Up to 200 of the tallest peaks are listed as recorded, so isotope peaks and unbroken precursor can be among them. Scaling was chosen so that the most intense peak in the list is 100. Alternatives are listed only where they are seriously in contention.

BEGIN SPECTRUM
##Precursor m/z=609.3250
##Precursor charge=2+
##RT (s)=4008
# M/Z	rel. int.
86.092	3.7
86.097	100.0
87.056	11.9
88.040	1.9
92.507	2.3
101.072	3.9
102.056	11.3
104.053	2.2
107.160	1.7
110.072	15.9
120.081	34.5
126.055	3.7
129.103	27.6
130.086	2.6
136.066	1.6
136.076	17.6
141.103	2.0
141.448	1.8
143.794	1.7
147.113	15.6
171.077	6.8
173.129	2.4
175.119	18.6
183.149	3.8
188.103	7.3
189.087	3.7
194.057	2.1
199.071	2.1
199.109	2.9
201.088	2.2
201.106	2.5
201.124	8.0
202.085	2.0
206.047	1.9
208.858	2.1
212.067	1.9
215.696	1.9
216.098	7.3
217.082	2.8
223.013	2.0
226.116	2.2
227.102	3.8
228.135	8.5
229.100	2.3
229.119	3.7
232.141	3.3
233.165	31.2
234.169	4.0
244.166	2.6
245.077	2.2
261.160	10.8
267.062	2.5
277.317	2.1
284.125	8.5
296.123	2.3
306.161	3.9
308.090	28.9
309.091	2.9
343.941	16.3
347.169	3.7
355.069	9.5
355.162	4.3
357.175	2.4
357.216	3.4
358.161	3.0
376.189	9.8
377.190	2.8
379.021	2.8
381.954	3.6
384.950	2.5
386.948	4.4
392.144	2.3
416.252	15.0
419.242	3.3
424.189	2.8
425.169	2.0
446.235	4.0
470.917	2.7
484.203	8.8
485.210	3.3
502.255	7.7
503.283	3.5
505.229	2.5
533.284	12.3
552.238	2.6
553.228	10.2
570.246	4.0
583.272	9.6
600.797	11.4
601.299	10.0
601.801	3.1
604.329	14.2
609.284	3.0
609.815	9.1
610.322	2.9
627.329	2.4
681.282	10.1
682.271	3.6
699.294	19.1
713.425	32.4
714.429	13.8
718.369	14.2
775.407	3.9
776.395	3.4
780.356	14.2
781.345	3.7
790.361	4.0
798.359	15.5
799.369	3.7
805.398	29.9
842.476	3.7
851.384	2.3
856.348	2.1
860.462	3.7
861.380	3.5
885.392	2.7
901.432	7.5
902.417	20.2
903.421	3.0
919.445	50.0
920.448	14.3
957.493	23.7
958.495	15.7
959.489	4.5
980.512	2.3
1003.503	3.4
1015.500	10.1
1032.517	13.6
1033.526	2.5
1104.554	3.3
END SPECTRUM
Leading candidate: LFDEPLSPATK
Certainty: very strong
Modified residues: none; Chemical formula: C56H88N12O18; Error: +1.2 ppm; Matched intensity: 35%; Bond coverage: 7 of 10; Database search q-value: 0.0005; Precursor neutral mass: 1216.635 Da; Order not fixed by the main ion series: P5-L6, P8-T10
What each peak is: 147.113 y(1), 416.252 y(4), 503.283 y(5), 713.425 y(7), 357.216 y(7)(2+), 842.476 y(8), 957.493 y(9), 1104.554 y(10), 261.160 b(2), 376.189 b(3), 505.229 b(4), 129.103 y(1)-H2O, 130.086 y(1)-NH3, 233.165 a(2), 392.144 int(FDE), 86.097 imm L/I, 88.040 imm D, 102.056 imm E, 120.081 imm F, 234.169 a(2)+i, 377.190 b(3)+i, 714.429 y(7)+i, 958.495 y(9)+i

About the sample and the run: Sample conditions: organism: Ixodes scapularis; material: saliva. Digested with trypsin. These spectra were measured on Q Exactive.